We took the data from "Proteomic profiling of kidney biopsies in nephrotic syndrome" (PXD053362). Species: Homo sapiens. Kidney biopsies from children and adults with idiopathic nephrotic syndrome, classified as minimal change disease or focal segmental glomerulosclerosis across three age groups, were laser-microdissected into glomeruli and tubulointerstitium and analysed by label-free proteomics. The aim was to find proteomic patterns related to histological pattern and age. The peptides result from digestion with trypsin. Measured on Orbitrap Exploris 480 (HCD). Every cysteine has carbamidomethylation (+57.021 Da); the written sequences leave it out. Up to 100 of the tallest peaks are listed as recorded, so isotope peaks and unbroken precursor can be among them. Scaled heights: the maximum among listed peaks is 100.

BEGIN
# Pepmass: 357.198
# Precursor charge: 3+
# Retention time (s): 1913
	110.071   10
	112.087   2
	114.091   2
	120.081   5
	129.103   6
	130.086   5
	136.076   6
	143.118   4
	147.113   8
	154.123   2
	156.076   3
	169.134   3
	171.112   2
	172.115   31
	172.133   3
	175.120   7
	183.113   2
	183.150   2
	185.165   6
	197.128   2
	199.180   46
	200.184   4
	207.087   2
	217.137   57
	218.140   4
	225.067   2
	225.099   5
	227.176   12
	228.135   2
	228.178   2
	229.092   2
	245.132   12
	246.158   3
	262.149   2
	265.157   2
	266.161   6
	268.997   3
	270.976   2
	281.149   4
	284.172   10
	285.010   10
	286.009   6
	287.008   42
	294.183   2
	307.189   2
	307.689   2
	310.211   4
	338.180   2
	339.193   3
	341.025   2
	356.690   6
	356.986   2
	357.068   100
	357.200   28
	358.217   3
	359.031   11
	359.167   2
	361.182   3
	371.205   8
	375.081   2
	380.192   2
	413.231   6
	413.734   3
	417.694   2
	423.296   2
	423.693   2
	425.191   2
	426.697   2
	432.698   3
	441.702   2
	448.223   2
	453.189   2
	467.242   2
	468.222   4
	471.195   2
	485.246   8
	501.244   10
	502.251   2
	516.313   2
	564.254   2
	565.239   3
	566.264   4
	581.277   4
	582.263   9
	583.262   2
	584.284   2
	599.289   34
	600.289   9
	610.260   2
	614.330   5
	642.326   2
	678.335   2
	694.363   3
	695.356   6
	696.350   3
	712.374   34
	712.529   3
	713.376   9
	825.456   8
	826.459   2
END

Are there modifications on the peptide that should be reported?
No.

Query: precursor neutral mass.
Subtract 1.00728 from the m/z and multiply the result by 3: 1068.572 Da.

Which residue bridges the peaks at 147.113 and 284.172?
Between the peaks lies a gap of 137.059, matching histidine (H), for which the residue mass is 137.059.

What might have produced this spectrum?
MILLNNSHK (confidence 99%)

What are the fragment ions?
110.071: Imm-H, 129.103: y1-H2O, 130.086: y1-NH3, 147.113: y1, 217.137: a2, 218.140: a2 isotope, 245.132: b2, 266.161: y2-H2O, 284.172: y2, 357.200: parent+++, 371.205: y3, 413.231: y7++, 413.734: y7++ isotope, 468.222: y4-NH3, 485.246: y4, 581.277: y5-H2O, 582.263: y5-NH3, 583.262: y5-NH3 isotope, 599.289: y5, 600.289: y5 isotope, 694.363: y6-H2O, 712.374: y6, 713.376: y6 isotope, 825.456: y7, 826.459: y7 isotope

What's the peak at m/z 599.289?
You are looking at y5 at m/z 599.289, which corresponds to the last 5 residues (NNSHK), charge 1+.

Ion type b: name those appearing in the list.
b2.